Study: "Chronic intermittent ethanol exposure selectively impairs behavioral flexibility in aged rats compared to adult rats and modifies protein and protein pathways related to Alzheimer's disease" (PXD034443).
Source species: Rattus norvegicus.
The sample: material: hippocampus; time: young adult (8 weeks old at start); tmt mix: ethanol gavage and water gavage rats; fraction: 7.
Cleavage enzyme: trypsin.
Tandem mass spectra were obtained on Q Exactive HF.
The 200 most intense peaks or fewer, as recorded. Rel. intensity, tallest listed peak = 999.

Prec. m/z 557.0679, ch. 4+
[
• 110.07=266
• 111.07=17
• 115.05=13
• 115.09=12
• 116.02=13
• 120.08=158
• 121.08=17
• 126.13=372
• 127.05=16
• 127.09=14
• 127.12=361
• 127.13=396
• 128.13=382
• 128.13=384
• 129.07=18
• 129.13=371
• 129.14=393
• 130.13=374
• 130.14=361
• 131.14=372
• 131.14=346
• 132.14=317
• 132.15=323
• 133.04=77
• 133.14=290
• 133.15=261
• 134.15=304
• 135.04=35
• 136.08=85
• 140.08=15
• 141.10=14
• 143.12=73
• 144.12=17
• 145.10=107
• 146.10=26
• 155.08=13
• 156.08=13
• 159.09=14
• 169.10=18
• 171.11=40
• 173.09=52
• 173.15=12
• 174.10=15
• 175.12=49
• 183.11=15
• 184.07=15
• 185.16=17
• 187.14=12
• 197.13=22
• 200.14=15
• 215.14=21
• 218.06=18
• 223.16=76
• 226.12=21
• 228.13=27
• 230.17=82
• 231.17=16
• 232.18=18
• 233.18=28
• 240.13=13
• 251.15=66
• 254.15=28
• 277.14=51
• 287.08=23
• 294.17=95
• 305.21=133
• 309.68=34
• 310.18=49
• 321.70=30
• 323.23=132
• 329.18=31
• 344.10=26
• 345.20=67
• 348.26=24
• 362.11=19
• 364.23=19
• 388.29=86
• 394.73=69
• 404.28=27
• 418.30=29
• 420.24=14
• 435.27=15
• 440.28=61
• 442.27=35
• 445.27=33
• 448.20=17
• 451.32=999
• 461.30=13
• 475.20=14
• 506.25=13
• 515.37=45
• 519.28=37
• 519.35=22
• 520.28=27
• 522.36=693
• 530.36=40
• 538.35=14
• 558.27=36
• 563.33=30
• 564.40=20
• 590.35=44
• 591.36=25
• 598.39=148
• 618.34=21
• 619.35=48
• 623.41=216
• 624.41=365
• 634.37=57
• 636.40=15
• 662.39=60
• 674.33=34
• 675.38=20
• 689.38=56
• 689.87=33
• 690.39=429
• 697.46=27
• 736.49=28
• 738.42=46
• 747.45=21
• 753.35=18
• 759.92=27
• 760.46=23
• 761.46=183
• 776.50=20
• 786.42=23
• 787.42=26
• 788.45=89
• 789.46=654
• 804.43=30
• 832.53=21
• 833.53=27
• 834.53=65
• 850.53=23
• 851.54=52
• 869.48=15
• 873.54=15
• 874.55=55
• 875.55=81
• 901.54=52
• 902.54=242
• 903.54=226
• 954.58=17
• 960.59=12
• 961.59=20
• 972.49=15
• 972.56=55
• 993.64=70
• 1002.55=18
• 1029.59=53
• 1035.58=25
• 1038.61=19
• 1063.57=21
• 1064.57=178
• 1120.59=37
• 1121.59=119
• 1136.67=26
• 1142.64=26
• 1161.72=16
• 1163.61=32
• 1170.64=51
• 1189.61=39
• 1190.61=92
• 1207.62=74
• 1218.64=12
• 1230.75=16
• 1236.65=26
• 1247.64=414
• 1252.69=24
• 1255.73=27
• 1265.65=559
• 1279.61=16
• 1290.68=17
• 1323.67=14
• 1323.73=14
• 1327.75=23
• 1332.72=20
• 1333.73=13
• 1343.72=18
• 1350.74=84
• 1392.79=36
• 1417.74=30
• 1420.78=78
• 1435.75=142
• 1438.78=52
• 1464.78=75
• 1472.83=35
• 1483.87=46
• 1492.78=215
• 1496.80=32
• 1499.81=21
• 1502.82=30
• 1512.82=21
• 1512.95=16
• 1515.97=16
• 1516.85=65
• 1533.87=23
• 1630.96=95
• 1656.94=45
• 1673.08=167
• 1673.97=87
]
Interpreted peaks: y(1) (451.32); y(2) (522.36); y(3) (623.41); y(4) (736.49); y(6) (850.53); b(2) (294.17); b(4) (519.28); b(5) (618.34); b(5)(2+) (309.68); b(6) (689.38); b(6)(2+) (345.20); b(7) (788.45); b(7)(2+) (394.73); b(8) (901.54); y(6)-18 (832.53); y(12)-17 (1420.78); b(2)-17 (277.14); a(5) (590.35); a(7) (760.46); a(8) (873.54); internal GLG (228.13); internal GGLT (329.18); internal C[+57.0215]GSG (362.11); imm. H (110.07); imm. C(cam) (133.04); whole tag (305.21); reporter (126.13); reporter (127.12); reporter (127.13); reporter (128.13); reporter (128.13); reporter (129.13); reporter (129.14); reporter (130.13); reporter (130.14); reporter (131.14); reporter (131.14); reporter (132.14); reporter (132.15); reporter (133.14); reporter (133.15); reporter (134.15); imm. H M+1 (111.07); b(4) M+1 (520.28); a(5) M+1 (591.36)
Leading candidate: HRPQVAVIC[+57.0215]GSGLGGLTAK[+304.2071], probability 99%
Calculated mass: 2224.2435 Da; Bond coverage: 11 of 18; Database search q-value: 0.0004; Measured neutral mass: 2224.242 Da; Stretches of unproven order: H1-R2, P3-Q4, C9-L13